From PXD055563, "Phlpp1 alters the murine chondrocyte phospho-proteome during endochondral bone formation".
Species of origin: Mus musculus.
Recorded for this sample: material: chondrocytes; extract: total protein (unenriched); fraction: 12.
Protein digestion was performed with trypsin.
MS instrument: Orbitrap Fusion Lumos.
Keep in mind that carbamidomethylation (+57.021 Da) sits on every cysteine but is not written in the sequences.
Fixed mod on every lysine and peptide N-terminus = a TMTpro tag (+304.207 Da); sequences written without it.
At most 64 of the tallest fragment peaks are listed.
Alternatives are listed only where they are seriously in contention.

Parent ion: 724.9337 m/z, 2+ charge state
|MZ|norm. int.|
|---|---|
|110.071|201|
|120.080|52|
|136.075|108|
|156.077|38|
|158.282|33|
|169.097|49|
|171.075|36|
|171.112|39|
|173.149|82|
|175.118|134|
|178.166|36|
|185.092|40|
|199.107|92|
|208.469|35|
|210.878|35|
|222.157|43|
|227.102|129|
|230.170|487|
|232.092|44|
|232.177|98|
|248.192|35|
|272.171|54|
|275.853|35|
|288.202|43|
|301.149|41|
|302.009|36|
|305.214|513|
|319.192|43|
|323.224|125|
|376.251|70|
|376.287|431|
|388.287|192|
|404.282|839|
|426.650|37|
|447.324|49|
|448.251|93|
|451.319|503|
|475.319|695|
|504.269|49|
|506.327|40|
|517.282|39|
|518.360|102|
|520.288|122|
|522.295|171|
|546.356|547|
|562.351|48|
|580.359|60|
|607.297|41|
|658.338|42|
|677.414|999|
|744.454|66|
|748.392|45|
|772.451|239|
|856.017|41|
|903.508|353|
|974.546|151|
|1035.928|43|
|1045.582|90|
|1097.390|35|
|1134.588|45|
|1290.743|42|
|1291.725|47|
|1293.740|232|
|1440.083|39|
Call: VAAPEPEK
Conf.: almost certain, 99%
Modifications: only the fixed ones; Monoisotopic mass: 1447.8532 Da; Precursor error: -0.2 ppm; Bonds covered: 6 of 7; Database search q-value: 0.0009; From protein: Inhibitor of nuclear factor kappa-B kinase-interacting protein (Ikbip, Q9DBZ1); Protein positions: 14-21; Stretches of unproven order: P4-E5
Annotated peaks:
ion	m/z
AP internal	169.10
PE-28 internal	199.11
PE internal	227.10
tag ion	305.21
a1	376.29
b1	404.28
a2	447.32
y1	451.32
b2	475.32
a3	518.36
b3	546.36
y2-18	562.35
y2	580.36
y3	677.41
a5	744.45
b5	772.45
y5	903.51
y6	974.55
y7	1045.58